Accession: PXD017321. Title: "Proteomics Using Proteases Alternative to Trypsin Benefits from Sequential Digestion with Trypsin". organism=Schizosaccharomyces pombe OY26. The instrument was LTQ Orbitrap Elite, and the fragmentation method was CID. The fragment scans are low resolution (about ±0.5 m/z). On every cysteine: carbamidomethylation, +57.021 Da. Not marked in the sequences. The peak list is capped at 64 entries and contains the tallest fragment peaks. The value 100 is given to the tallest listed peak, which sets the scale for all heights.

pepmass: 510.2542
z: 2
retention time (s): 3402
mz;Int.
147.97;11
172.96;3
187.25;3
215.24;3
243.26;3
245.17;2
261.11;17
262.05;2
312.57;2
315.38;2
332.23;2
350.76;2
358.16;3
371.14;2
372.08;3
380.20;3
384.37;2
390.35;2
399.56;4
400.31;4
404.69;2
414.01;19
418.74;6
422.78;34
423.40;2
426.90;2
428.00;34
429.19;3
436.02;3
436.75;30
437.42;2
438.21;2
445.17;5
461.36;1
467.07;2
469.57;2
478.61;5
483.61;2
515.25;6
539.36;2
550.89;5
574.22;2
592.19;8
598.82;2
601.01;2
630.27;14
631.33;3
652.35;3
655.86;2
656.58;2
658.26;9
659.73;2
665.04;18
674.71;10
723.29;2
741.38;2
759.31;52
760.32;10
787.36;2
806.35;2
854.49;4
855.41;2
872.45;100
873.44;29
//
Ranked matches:
* GRTISDELE (confidence 0.99)
Precursor error: +0.7 ppm | Matched intensity: 55% | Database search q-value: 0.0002 | From protein: Heat shock protein 60, mitochondrial (hsp60, Q09864) | Position in protein: 211-219 | Species: Schizosaccharomyces pombe | Neutral mass: 1018.494 Da | Order not shown by the fragments: G1-I4
Labelled peaks: 147.97 = y1; 261.11 = y2; 372.08 = y3-H2O; 436.75 = b8 2+; 515.25 = b5; 592.19 = y5; 630.27 = b6; 631.33 = b6 isotope; 759.31 = b7; 760.32 = b7 isotope; 854.49 = b8-H2O; 872.45 = b8; 873.44 = b8 isotope